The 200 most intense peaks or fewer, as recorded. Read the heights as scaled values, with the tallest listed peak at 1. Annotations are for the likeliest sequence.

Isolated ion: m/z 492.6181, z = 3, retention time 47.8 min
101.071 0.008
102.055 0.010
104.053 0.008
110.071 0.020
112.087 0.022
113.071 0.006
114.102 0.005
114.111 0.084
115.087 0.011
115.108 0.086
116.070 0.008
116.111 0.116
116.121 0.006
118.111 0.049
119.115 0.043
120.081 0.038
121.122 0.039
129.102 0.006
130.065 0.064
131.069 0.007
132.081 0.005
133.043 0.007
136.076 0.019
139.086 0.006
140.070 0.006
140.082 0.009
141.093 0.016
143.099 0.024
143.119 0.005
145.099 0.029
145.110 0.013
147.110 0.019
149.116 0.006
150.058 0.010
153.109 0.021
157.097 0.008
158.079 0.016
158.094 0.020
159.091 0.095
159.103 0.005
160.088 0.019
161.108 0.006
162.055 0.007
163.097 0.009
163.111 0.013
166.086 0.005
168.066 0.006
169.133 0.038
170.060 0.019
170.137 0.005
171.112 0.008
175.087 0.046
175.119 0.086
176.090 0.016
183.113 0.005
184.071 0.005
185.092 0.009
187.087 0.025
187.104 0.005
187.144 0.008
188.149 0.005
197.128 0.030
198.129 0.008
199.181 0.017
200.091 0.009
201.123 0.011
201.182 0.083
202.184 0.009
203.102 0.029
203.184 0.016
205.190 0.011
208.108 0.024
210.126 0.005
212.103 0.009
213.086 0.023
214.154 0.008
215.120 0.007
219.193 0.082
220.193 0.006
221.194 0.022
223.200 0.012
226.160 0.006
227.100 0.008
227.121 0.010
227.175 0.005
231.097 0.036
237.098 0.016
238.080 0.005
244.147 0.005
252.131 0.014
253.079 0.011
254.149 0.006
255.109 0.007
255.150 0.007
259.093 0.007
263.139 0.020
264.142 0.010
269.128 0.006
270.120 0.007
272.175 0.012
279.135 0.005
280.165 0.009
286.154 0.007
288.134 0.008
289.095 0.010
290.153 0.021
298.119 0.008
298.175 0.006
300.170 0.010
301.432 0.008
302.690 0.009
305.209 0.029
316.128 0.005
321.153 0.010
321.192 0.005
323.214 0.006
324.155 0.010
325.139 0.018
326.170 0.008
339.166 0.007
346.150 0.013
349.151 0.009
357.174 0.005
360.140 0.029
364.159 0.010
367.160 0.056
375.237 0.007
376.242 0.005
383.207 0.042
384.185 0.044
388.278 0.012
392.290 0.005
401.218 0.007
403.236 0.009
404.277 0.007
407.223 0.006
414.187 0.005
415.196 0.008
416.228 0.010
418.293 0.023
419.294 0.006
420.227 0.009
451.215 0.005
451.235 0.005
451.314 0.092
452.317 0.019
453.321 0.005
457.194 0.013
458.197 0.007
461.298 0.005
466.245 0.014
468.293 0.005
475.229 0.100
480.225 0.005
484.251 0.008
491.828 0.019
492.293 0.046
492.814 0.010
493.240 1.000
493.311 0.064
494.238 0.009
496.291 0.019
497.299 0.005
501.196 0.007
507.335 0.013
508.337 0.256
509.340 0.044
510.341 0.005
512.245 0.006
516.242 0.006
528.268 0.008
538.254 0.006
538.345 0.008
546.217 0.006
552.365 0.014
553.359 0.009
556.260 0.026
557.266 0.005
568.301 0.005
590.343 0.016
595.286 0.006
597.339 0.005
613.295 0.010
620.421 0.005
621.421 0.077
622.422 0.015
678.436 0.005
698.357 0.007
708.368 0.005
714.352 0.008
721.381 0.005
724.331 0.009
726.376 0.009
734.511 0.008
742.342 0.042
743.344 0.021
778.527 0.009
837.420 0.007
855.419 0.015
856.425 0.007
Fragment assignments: y1 +K(itraq8) = 451.314, y1++ = 226.160, y2 +G = 508.337, y3 +L = 621.421, y4 +L = 734.511, b2 +TE = 231.097, b3 +E = 360.140, b4 +P = 457.194, b5 +V = 556.260, b6 +W = 742.342, b7 +L = 855.419, b2-H2O = 213.086, b5-H2O = 538.254, b6-H2O = 724.331, b7-H2O = 837.420, a2 = 203.102, a5 = 528.268, internal EPV = 326.170, internal PVW = 383.207, internal PVWL = 496.291, internal EPVW = 512.245, imm E = 102.055, imm W = 159.091, intact tag = 305.209, reporter ion = 114.102, reporter ion = 114.111, reporter ion = 115.108, reporter ion = 116.111, reporter ion = 116.121, reporter ion = 118.111, reporter ion = 119.115, reporter ion = 121.122, y1 isotope = 452.317, y1 2nd isotope = 453.321, b4 isotope = 458.197, internal PVWL isotope = 497.299, y2 isotope = 509.340, y2 2nd isotope = 510.341, b5 isotope = 557.266, y3 isotope = 622.422, b6 isotope = 743.344, b7 isotope = 856.425
Proposed peptide: TEEPVWLLGK(itraq8) - near certain, 99%
Calculated mass: 1474.8338 Da; Explained intensity: 31%; Cleavages seen: 8 of 9; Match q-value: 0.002; Neutral mass: 1474.832 Da; Residues the ladder does not order: T1-E2

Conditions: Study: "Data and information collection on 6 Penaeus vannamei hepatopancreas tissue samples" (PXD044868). Sample source (organism): Penaeus vannamei. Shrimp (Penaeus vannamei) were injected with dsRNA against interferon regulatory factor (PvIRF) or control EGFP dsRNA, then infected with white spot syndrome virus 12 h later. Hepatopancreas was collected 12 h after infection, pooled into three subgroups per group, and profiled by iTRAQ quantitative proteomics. Sample conditions: material: hepatopancreas; treatment: white spot syndrome virus infection; time: 12 h post infection. Protease for the digest: trypsin. The measurements were made on Q Exactive HF.